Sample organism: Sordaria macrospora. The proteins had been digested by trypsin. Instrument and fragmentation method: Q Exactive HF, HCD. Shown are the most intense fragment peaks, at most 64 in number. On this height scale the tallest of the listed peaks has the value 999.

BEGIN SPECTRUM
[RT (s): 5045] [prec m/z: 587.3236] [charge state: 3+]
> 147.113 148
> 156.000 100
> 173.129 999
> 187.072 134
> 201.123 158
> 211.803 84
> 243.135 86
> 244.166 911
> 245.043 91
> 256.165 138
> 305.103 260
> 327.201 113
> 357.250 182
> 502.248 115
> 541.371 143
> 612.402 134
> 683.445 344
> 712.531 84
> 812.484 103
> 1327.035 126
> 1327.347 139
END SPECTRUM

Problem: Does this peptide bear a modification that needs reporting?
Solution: None to report.

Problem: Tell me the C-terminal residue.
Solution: The residue is lysine (K).

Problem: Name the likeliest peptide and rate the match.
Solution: SLSDVFGELEAAAILPK
Confidence: 99%

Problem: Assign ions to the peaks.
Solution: 147.11 -> y(1) | 173.13 -> a(2) | 187.07 -> internal GE | 201.12 -> b(2) | 243.14 -> internal EL | 244.17 -> y(2) | 256.17 -> internal AAI | 327.20 -> internal AAAI | 357.25 -> y(3) | 502.25 -> b(5) | 541.37 -> y(5) | 612.40 -> y(6) | 683.45 -> y(7) | 812.48 -> y(8)

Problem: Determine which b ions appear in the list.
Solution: b2 and b5.